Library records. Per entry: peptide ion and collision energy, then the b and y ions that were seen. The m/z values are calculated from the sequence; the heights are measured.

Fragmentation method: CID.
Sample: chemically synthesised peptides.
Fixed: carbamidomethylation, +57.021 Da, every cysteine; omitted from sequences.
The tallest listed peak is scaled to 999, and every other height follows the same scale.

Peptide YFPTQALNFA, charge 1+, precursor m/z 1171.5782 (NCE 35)
[861.45] 999 (y8)
[1082.53] 929 (b9)
[935.46] 280 (b8)
[821.42] 240 (b7)
[708.34] 180 (b6)
[663.35] 150 (y6)
[637.30] 110 (b5)
[464.25] 20 (y4)
[1008.51] 20 (y9)

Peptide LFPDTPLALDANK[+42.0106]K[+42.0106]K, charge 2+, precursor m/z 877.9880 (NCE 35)
[747.91] 999 (y13++)
[1181.69] 250 (y10)
[787.43] 100 (y6)
[900.51] 80 (y7)
[672.40] 60 (y5)
[971.55] 60 (y8)
[1494.82] 50 (y13)
[821.45] 40 (y14++)
[968.55] 40 (b9)
[1282.74] 40 (y11)
[574.29] 30 (b5)
[641.87] 30 (y11++)
[855.46] 30 (b8)
[591.35] 20 (y10++)
[601.37] 20 (y4)
[784.42] 20 (b7)
[1083.57] 20 (b10)
[1084.64] 20 (y9)
[487.32] 10 (y3)

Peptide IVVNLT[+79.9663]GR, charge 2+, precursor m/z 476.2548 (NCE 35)
[739.35] 999 (y6)
[213.16] 360 (b2)
[640.28] 250 (y5)
[370.18] 190 (y6++)
[426.27] 100 (b4)
[312.23] 80 (b3)
[413.15] 80 (y3)
[526.24] 70 (y4)
[232.14] 60 (y2)
[539.36] 40 (b5)
[419.71] 30 (y7++)
[838.42] 30 (y7)
[175.12] 10 (y1)

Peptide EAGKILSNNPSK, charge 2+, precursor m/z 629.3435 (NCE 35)
[759.40] 999 (y7)
[872.48] 799 (y8)
[646.32] 579 (y6)
[564.82] 300 (y11++)
[529.30] 220 (y10++)
[331.20] 210 (y3)
[612.37] 210 (b6)
[499.29] 160 (b5)
[500.79] 100 (y9++)
[559.28] 100 (y5)
[927.49] 100 (b9)
[386.20] 70 (b4)
[445.24] 70 (y4)
[1111.57] 60 (b11)
[464.25] 40 (b9++)
[1057.60] 40 (y10)
[234.14] 30 (y2)
[350.21] 30 (b7++)
[699.40] 30 (b7)
[813.45] 30 (b8)
[556.29] 20 (b11++)
[1000.58] 10 (y9)
[1024.54] 10 (b10)

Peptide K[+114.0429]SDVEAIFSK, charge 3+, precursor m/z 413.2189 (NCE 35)
[381.21] 999 (y3)
[565.33] 969 (y5)
[337.16] 749 (b5++)
[494.30] 599 (y4)
[372.68] 579 (b6++)
[544.27] 539 (b4)
[283.17] 430 (y5++)
[429.22] 420 (b7++)
[673.32] 360 (b5)
[744.35] 330 (b6)
[694.38] 220 (y6)
[247.65] 210 (y4++)
[445.20] 180 (b3)
[347.69] 130 (y6++)
[234.14] 120 (y2)
[397.23] 100 (y7++)
[272.64] 80 (b4++)
[502.76] 70 (b8++)
[546.27] 60 (b9++)
[330.18] 50 (b2)
[454.74] 30 (y8++)
[498.26] 30 (y9++)
[147.11] 20 (y1)
[857.44] 20 (b7)
[223.11] 10 (b3++)

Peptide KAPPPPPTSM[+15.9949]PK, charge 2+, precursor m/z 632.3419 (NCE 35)
[532.78] 999 (y10++)
[435.72] 140 (y8++)
[484.25] 100 (y9++)
[568.29] 90 (y11++)
[967.49] 50 (y9)
[870.44] 40 (y8)
[1064.54] 20 (y10)
[387.20] 10 (y7++)

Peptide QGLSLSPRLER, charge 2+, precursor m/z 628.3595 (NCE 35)
[1081.60] 999 (b10)
[499.29] 333 (b5)
[564.33] 333 (y10++)
[417.25] 166 (y3)
[435.76] 166 (y7++)
[535.82] 166 (y9++)
[541.30] 166 (b10++)
[670.40] 166 (y5)

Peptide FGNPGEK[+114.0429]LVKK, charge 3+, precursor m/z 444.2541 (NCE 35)
[563.83] 999 (y9++)
[592.82] 909 (b10++)
[506.81] 879 (y8++)
[244.18] 509 (y4++)
[429.77] 310 (y6++)
[416.19] 210 (b4)
[528.78] 180 (b9++)
[205.10] 130 (b2)
[458.28] 130 (y7++)
[422.70] 100 (b7++)
[319.14] 60 (b3)
[365.25] 60 (y5++)
[479.24] 60 (b8++)
[147.11] 40 (y1)
[275.21] 40 (y2)
[915.56] 40 (y7)
[374.28] 30 (y3)
[487.36] 30 (y4)
[602.26] 30 (b6)
[473.21] 10 (b5)
[1056.55] 10 (b9)

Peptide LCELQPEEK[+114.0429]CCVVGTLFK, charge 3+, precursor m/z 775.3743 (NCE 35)
[840.91] 999 (y13++)
[644.31] 240 (b5)
[1026.00] 240 (y16++)
[403.16] 180 (b3)
[961.48] 170 (y15++)
[664.40] 150 (y6)
[516.25] 130 (b4)
[565.33] 130 (y5)
[904.94] 120 (y14++)
[274.12] 90 (b2)
[923.50] 80 (y8)
[1106.02] 80 (y17++)
[663.34] 70 (y10++)
[763.47] 70 (y7)
[1083.53] 50 (y9)
[407.27] 30 (y3)
[701.31] 30 (b10++)
[727.86] 30 (y11++)
[870.40] 30 (b7)
[880.39] 30 (b13++)
[999.45] 30 (b8)
[294.18] 20 (y2)
[508.31] 20 (y4)
[542.27] 20 (y9++)
[741.36] 20 (b6)
[830.86] 20 (b12++)
[1089.51] 20 (b17++)
[621.30] 10 (b9++)
[792.38] 10 (y12++)
[908.90] 10 (b14++)
[959.43] 10 (b15++)
[1015.97] 10 (b16++)
[1241.58] 10 (b9)
[1325.67] 10 (y10)
[1680.81] 10 (y13)

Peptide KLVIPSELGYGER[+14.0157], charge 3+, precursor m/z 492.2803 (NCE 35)
[595.28] 999 (y5)
[375.20] 729 (y3)
[440.78] 689 (b8++)
[469.29] 659 (b9++)
[538.26] 519 (y4)
[767.47] 440 (b7)
[550.82] 410 (b10++)
[454.34] 400 (b4)
[511.25] 400 (y9++)
[354.69] 300 (y6++)
[551.39] 300 (b5)
[298.15] 150 (y5++)
[269.63] 130 (y4++)
[579.33] 130 (b11++)
[384.24] 90 (b7++)
[708.37] 80 (y6)
[880.55] 80 (b8)
[318.18] 70 (y2)
[937.57] 70 (b9)
[341.25] 60 (b3)
[567.79] 60 (y10++)
[638.42] 30 (b6)
[643.85] 30 (b12++)
[189.13] 20 (y1)
[319.72] 20 (b6++)
[419.21] 20 (y7++)
[276.20] 10 (b5++)
[462.72] 10 (y8++)
[617.33] 10 (y11++)
[673.87] 10 (y12++)

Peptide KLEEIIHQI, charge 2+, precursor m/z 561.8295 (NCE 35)
[496.28] 999 (b8++)
[863.50] 480 (b7)
[397.22] 210 (y3)
[441.24] 210 (y7++)
[726.44] 200 (b6)
[881.47] 200 (y7)
[994.56] 200 (y8)
[242.19] 190 (b2)
[432.25] 140 (b7++)
[510.30] 110 (y4)
[260.16] 90 (y2)
[613.36] 80 (b5)
[752.43] 80 (y6)
[623.39] 60 (y5)
[371.23] 30 (b3)
[500.27] 30 (b4)